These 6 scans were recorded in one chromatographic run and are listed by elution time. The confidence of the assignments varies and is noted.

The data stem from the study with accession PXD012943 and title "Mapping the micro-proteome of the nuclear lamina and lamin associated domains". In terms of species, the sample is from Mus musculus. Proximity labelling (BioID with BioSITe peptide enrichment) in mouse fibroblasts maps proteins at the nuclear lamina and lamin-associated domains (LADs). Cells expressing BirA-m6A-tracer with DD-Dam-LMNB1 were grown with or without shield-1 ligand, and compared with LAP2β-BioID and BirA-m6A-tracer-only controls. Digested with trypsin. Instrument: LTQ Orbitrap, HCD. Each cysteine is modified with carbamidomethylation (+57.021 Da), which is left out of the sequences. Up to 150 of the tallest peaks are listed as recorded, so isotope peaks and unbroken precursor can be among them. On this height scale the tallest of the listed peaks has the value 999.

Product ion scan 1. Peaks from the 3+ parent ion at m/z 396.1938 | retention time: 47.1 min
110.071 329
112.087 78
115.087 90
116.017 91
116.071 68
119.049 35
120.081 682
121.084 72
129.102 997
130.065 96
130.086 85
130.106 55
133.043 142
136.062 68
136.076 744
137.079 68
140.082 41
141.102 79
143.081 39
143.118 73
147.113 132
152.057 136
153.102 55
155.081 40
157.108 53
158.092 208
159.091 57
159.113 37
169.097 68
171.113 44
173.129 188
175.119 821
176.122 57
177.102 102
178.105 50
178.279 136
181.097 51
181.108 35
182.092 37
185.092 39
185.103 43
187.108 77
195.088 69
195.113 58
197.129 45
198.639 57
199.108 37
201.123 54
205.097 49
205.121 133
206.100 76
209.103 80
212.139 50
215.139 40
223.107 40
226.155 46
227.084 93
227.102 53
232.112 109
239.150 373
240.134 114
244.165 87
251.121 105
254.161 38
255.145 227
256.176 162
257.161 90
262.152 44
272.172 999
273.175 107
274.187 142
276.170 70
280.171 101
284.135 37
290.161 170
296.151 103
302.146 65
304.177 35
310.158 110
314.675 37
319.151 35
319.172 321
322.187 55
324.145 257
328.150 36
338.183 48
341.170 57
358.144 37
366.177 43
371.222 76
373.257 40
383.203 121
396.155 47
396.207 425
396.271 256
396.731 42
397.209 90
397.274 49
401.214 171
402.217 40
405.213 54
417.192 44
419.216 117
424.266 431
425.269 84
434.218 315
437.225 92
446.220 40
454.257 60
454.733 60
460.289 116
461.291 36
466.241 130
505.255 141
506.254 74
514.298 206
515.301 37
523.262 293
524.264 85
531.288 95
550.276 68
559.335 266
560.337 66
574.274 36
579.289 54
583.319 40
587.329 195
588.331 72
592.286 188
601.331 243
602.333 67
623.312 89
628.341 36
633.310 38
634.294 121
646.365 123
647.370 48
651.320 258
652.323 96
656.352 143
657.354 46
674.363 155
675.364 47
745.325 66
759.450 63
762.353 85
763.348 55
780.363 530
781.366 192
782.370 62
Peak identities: 112.087 = immonium R-NH3, 120.081 = immonium F, 121.084 = immonium F isotope, 157.108 = y1-H2O, 158.092 = y1-NH3, 175.119 = y1, 176.122 = y1 isotope, 251.121 = a2, 262.152 = y2, 302.146 = y3-NH3, 319.172 = y3, 324.145 = b5-NH3++, 405.213 = int FKE, 446.220 = y8-NH3++, 454.733 = y8++, 466.241 = y4, 505.255 = y5-H2O, 506.254 = y5-H2O isotope, 523.262 = y5, 524.264 = y5 isotope, 633.310 = y6-H2O, 634.294 = y6-NH3, 651.320 = y6, 652.323 = y6 isotope, 762.353 = y7-H2O, 780.363 = y7, 781.366 = y7 isotope, 782.370 = y7 2nd isotope
Call: MFKEQGFGSR
Confidence in the match: 0.99
Chemical formula: C52H79N15O15S | Calculated mass: 1185.5601 Da | Observed mass: 1185.560 Da | Residues whose order the peaks leave open: M1-F2
Likely interfering peptide: VRPAYSLEPR (3+), giving 256.176 = b2, 272.172 = y2, 401.214 = y3, 424.266 = b4, 514.298 = y4, 587.329 = b5, 601.331 = y5, 674.363 = b6

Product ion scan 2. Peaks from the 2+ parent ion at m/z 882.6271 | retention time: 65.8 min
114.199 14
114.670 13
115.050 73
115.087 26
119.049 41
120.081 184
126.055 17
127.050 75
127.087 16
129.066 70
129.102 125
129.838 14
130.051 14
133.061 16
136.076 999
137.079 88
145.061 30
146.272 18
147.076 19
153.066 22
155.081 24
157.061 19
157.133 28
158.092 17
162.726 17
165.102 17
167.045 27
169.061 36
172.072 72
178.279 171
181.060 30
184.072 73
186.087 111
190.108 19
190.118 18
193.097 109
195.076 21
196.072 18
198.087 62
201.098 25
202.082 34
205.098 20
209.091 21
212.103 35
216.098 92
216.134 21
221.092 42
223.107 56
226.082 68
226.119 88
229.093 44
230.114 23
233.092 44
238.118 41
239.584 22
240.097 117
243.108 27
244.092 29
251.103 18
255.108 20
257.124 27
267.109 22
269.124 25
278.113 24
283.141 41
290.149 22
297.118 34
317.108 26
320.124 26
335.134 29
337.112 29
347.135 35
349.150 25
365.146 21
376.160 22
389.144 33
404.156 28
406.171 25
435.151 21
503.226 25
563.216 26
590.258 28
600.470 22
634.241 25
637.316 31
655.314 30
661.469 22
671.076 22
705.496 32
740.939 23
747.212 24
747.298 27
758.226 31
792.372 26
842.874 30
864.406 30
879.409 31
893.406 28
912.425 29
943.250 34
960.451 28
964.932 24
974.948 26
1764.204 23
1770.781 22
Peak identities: nothing assigned
Call: not identified
Observed mass: 1763.240 Da

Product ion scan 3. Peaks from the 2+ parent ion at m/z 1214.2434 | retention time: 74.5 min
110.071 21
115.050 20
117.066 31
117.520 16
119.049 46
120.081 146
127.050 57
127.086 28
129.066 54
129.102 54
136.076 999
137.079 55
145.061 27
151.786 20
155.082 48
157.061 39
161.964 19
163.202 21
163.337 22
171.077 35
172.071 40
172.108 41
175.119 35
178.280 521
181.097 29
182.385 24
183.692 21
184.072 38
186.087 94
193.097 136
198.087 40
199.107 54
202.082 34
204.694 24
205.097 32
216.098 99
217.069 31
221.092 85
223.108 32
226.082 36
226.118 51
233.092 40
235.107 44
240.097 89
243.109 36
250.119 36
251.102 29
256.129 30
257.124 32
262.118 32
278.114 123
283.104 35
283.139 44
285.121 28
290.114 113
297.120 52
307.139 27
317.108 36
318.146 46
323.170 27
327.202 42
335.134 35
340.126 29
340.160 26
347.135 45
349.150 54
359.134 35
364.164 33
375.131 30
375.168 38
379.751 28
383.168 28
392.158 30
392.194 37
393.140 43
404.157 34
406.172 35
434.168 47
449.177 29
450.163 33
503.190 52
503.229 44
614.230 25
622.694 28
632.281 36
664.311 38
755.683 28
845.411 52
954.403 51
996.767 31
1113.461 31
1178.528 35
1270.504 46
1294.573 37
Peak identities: nothing assigned
Call: no confident match
Observed mass: 2426.472 Da

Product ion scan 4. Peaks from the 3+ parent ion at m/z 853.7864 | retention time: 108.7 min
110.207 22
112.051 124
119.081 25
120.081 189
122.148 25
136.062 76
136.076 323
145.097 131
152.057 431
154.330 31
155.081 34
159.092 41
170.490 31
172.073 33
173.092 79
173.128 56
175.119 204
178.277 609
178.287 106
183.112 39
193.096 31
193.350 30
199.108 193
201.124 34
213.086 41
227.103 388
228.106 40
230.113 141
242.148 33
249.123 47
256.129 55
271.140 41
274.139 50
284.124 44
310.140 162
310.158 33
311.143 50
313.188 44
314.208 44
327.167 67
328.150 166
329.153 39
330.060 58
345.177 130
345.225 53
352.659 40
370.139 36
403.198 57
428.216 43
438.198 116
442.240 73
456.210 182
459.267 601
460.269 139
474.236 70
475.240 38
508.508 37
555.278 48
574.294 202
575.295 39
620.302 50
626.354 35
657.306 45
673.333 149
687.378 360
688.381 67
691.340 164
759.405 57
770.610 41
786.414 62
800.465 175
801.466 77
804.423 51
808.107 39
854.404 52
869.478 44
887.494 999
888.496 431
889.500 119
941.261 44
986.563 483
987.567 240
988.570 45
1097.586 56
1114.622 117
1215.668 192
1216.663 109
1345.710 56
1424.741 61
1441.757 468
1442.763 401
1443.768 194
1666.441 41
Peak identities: nothing assigned
Call: none found
Observed mass: 2558.337 Da

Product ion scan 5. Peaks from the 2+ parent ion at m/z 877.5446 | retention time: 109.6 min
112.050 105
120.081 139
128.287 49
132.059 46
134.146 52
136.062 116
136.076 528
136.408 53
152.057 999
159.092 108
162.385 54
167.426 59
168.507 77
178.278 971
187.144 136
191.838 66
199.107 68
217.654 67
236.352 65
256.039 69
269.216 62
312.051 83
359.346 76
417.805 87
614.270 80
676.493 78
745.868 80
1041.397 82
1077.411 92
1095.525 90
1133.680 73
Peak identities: nothing assigned
Call: no reliable match
Observed mass: 1753.075 Da

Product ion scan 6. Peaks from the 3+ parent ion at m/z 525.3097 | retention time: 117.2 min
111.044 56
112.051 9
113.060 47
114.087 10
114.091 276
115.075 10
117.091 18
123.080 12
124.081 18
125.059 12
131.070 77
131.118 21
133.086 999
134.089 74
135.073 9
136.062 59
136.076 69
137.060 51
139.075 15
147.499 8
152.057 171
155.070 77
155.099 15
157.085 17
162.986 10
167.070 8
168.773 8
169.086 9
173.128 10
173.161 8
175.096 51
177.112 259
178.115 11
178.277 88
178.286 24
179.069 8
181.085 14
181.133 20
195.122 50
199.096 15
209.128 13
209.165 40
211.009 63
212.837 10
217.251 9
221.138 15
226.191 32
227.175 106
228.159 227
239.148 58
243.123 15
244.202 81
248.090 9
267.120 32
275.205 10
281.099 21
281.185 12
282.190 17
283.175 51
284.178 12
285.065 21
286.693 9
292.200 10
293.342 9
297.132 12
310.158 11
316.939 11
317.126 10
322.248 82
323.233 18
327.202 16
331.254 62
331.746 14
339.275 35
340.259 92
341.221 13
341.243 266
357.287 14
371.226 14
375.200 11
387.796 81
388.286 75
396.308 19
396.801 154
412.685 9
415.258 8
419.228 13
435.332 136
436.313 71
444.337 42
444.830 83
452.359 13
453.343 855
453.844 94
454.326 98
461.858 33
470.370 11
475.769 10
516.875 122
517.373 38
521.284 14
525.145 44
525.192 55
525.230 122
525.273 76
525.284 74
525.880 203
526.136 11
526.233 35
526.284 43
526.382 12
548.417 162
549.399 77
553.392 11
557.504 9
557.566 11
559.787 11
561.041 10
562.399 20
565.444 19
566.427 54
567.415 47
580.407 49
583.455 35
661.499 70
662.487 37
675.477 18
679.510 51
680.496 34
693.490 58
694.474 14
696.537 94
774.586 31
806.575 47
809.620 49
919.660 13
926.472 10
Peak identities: nothing assigned
Call: none found
Observed mass: 1572.907 Da